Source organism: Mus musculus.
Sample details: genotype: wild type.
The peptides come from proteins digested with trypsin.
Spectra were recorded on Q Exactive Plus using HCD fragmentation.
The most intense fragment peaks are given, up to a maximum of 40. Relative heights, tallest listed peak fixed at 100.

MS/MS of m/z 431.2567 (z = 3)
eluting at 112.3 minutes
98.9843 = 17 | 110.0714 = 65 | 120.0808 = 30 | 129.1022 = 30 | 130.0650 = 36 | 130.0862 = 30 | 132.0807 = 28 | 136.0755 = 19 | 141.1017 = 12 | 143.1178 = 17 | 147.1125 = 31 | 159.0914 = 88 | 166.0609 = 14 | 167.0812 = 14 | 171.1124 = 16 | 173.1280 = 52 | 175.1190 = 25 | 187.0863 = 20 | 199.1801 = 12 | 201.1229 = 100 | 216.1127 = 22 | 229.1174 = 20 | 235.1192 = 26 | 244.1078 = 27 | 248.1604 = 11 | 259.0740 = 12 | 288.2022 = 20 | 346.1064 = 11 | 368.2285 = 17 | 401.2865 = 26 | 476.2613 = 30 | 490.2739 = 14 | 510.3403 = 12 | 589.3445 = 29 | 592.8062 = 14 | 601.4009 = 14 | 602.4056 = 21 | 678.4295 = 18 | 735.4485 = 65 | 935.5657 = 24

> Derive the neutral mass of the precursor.
Neutral mass = 3 × (m/z − 1.00728) = 1290.748 Da.

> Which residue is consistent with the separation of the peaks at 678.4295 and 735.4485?
Spacing 57.0190 -> glycine (G), residue mass 57.0215.

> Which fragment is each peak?
Imm-H = 110.07 | y1-H2O = 129.10 | y1-NH3 = 130.09 | a2 = 143.12 | y1 = 147.11 | Imm-W = 159.09 | b2 = 171.11 | y7^2+ = 368.23 | y4 = 510.34 | y6 = 678.43 | y7 = 735.45 | y9 = 935.57

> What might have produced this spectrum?
LGWSIGPAHLIK (prob. 99%)

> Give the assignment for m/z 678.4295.
That peak, m/z 678.4295, is y6: the last 6 residues (PAHLIK), charge 1+.

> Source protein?
Kynurenine--oxoglutarate transaminase 3 (Kyat3, Q71RI9), residues 290 to 301.